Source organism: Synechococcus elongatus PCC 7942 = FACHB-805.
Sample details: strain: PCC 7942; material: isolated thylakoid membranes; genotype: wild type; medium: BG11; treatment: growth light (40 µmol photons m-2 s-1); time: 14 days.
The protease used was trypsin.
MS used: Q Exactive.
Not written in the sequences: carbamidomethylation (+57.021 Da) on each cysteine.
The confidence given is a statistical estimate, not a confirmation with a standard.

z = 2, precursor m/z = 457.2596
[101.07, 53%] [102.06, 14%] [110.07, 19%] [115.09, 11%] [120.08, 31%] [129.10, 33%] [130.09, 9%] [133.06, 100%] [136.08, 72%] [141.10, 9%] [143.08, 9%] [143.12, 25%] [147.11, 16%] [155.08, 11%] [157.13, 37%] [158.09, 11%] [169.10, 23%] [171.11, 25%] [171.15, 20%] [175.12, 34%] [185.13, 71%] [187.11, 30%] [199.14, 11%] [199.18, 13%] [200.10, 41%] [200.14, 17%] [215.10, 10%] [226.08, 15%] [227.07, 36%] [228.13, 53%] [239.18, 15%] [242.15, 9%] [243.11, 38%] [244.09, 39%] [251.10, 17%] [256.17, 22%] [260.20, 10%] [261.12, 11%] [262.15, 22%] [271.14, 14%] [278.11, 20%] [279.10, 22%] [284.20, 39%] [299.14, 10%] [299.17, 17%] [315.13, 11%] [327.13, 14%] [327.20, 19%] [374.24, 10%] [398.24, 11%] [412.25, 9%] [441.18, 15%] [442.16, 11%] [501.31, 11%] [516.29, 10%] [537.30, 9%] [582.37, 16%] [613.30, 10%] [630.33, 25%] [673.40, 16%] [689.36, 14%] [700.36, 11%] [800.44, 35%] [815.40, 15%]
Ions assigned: 133.06 [y1], 261.12 [y2], 800.44 [y8], 185.13 [b2], 284.20 [b3], 582.37 [b6], 243.11 [y2-18], 244.09 [y2-17], 315.13 [y3-17], 157.13 [a2], 271.14 [QAA internal], 299.17 [VQA internal], 327.20 [VVQ internal], 398.24 [AVVQ internal], 101.07 [Imm-Q]
Candidate sequences:
- IAVVQAAQN [0.99]
Mods: none
Chemical formula: C39H68N12O13
Precursor error: +1.9 ppm
Precursor neutral mass: 912.505 Da
Residues whose order the peaks leave open: V4-A6